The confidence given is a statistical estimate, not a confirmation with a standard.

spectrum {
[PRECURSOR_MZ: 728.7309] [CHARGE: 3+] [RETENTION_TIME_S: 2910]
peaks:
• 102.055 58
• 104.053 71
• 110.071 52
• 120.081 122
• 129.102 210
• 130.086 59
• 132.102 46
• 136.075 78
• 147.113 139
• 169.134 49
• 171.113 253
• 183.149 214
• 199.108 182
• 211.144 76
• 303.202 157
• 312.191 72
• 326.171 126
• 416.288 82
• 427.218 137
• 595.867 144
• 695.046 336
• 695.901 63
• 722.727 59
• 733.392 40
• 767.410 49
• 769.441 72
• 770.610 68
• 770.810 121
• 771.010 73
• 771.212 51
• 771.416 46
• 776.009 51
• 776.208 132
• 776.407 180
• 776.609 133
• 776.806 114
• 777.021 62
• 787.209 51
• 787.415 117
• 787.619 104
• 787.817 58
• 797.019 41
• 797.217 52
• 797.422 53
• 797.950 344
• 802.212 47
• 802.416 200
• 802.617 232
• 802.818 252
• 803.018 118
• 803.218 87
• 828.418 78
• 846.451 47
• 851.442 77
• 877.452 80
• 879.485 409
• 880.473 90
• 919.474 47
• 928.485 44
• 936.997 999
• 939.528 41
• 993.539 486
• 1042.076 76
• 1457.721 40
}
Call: TPIDYGFAEARTLYGIIGVK (99%)
Elemental formula: C102H158N24O29 | Precursor mass error: +3.8 ppm | Share of listed intensity explained: 61% | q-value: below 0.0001 | Precursor neutral mass: 2183.171 Da | Order not fixed by the main ion series: A8-E9, A10-I16, G18-V19
Annotated peaks: 102.055: imm. E; 120.081: imm. F; 129.102: y1-H2O; 130.086: y1-NH3; 136.075: imm. Y; 147.113: y1; 171.113: a2; 183.149: int PI-CO; 199.108: b2; 211.144: int PI; 303.202: y3; 312.191: b3; 326.171: int PID; 416.288: y4; 427.218: b4; 595.867: y11++; 695.046: y19+++; 695.901: y13++; 722.727: parent-H2O+++; 769.441: y14++; 797.950: y15++; 879.485: y16++; 928.485: y17-NH3++; 936.997: y17++; 993.539: y18++; 1042.076: y19++

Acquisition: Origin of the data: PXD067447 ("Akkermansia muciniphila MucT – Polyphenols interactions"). The sample under study is from Akkermansia muciniphila ATCC BAA-835. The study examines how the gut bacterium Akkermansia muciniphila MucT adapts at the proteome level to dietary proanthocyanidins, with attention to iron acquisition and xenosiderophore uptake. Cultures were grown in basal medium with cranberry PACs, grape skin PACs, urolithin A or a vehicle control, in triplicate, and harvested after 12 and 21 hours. Sample details: strain: MucT (ATCC BAA-835); material: cells; medium: basal medium; treatment: vehicle control; time: 21 h. The digest was prepared with trypsin. The peptide ions were fragmented by HCD; the mass spectrometer was Orbitrap Exploris 480.